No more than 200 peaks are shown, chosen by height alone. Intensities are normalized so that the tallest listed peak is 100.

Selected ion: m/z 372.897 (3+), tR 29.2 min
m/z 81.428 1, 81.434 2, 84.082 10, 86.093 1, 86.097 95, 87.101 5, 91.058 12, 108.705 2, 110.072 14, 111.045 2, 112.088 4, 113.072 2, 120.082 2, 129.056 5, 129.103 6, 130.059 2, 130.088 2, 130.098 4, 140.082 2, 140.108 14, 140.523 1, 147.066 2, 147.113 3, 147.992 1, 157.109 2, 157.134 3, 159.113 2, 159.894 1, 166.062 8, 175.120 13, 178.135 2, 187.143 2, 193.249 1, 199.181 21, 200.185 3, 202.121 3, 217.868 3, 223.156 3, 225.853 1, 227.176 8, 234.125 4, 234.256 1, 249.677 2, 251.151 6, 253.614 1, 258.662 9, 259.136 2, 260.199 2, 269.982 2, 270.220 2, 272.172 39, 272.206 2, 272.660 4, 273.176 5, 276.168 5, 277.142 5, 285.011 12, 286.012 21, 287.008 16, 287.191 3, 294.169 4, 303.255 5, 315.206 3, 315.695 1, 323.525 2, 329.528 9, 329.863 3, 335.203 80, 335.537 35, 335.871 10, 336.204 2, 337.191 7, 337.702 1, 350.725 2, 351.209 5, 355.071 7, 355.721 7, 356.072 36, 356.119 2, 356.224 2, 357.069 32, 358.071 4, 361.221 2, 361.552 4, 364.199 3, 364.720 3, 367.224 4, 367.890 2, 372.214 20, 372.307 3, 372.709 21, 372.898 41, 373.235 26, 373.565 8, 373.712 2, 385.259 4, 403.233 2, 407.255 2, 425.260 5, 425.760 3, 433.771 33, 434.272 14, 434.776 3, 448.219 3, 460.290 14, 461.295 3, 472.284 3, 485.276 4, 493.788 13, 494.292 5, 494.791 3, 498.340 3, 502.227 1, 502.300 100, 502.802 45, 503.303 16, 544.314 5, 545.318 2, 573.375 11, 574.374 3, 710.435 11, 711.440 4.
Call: IHRHLK[+56.0262]TR [good, 90%]
Theoretical neutral mass: 1115.6676 Da | Share of listed intensity explained: 58% | Cleavages seen: 7 of 7 | Organism: Homo sapiens | Observed mass: 1115.669 Da | Order taken from the database: none
Ion assignments: 502.30 = y7^2+ | 86.10 = imm(L/I) | 335.20 = y7^3+ | 502.80 = y7^2+ M+1 | 372.90 = p^3+ | 335.54 = y7^3+ M+1 | 433.77 = y6^2+ | 373.24 = p^3+ M+1 | 503.30 = y7^2+ M+2 | 110.07 = imm(H) | 460.29 = y3 | 434.27 = y6^2+ M+1 | 175.12 = y1 | 493.79 = y7-NH3^2+ | 573.38 = y4 | 710.44 = y5 | 335.87 = y7^3+ M+2 | 355.72 = y5^2+ | 251.15 = b2 | 276.17 = y2 | 425.26 = y6-NH3^2+ | 494.29 = y7-NH3^2+ M+1 | 87.10 = imm(L/I) M+1 | 544.31 = b4 | 711.44 = y5 M+1 | 367.22 = p-NH3^3+ | 272.66 = b4^2+ | 294.17 = int(HR) | 112.09 = imm(R-NH3) | 287.19 = y4^2+ | 461.30 = y3 M+1 | 574.37 = y4 M+1 | 494.79 = y7-NH3^2+ M+2 | 434.78 = y6^2+ M+2 | 223.16 = a2 | 425.76 = y6-NH3^2+ M+1 | 407.26 = b3 | 157.11 = y1-H2O | 336.20 = y7^3+ M+3 | 545.32 = b4 M+1 | 356.22 = y5^2+ M+1

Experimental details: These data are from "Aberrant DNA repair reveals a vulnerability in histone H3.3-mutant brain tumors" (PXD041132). Species: Homo sapiens. Digestion was done with trypsin. The instrument was Q Exactive HF, and the fragmentation method was HCD.